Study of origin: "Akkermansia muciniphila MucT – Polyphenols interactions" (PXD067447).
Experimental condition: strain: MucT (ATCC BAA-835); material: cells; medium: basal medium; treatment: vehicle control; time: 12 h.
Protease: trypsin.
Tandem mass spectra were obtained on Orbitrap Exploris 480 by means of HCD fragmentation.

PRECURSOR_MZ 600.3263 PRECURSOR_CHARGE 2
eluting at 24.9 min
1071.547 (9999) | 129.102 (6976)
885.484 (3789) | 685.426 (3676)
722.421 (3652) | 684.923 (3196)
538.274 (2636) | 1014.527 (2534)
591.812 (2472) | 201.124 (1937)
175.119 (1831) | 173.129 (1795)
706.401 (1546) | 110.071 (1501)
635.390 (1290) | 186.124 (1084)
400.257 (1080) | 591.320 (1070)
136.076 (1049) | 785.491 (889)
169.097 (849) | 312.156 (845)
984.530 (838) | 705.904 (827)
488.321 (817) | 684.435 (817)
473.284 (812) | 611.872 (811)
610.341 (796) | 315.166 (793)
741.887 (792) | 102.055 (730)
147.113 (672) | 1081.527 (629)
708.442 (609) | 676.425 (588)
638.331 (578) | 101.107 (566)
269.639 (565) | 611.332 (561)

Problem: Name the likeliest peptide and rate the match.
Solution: {"KGEYSFTLVR": 0.99}

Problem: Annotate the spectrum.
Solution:
| m/z | ion |
|---|---|
| 175.119 | y1 |
| 488.321 | y4 |
| 635.390 | y5 |
| 722.421 | y6 |
| 885.484 | y7 |
| 1014.527 | y8 |
| 1071.547 | y9 |
| 186.124 | b2 |
| 315.166 | b3 |
| 169.097 | b2-NH3 |
| 101.107 | a1 |
| 591.320 | precursor-H2O^2+ |
| 591.812 | precursor-NH3^2+ |
| 102.055 | imm E |
| 136.076 | imm Y |

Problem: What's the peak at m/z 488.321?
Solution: At m/z 488.321 the ion is y4, which denotes the last 4 residues (TLVR), charge 1+.

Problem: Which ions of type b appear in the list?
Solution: b2 and b3.

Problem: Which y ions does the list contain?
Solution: y1, y4, y5, y6, y7, y8 and y9.

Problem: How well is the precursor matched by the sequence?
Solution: The m/z calculates to 600.3246, so the error is +2.9 ppm.